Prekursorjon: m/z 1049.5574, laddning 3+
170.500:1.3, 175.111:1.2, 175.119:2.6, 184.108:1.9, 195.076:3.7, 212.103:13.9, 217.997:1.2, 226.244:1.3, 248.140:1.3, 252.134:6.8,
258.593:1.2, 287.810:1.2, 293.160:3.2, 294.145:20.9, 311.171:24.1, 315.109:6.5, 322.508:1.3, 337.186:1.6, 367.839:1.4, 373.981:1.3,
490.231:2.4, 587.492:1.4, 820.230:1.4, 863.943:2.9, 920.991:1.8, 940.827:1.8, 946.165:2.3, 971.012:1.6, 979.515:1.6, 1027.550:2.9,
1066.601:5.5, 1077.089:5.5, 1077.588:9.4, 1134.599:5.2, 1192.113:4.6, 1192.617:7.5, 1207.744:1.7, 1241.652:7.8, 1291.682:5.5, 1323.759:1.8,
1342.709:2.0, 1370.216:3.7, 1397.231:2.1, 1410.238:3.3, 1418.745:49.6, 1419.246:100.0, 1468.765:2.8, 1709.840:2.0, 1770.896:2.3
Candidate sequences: {"NPVPGTVVDDVITLPERYDFFLVSQAVR": 0.90}
Molecular formula: C144H224N36O43
Calculated mass: 3145.6448 Da
Precursor error: +1.8 ppm
Matched intensity: 83%
Bond coverage: 12 of 27
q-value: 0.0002
Protein match: Protein aubergine (aub, O76922)
Species: Drosophila melanogaster
Precursor neutral mass: 3145.650 Da
Residues the ladder does not order: N1-P2, G5-V7, T13-L14, P15-D19, F20-V27
Labelled peaks: y1 = 175.119, a2 = 184.108, b2-NH3 = 195.076, b2 = 212.103, b3-H2O = 293.160, b3-NH3 = 294.145, b3 = 311.171, y14²⁺ = 863.943, y25³⁺ = 946.165, y16²⁺ = 971.012, y17²⁺ = 1027.550, y9 = 1066.601, y18²⁺ = 1077.089, y18²⁺+i = 1077.588, y19²⁺ = 1134.599, y20²⁺ = 1192.113, y20²⁺+i = 1192.617, y21²⁺ = 1241.652, y24²⁺ = 1370.216, y25-NH3²⁺ = 1410.238, y25²⁺ = 1418.745, y25²⁺+i = 1419.246

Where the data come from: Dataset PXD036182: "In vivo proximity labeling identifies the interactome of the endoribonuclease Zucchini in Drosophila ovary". Taxonomy: Drosophila melanogaster. The proteins had been digested by trypsin. Acquired on Orbitrap Eclipse with HCD.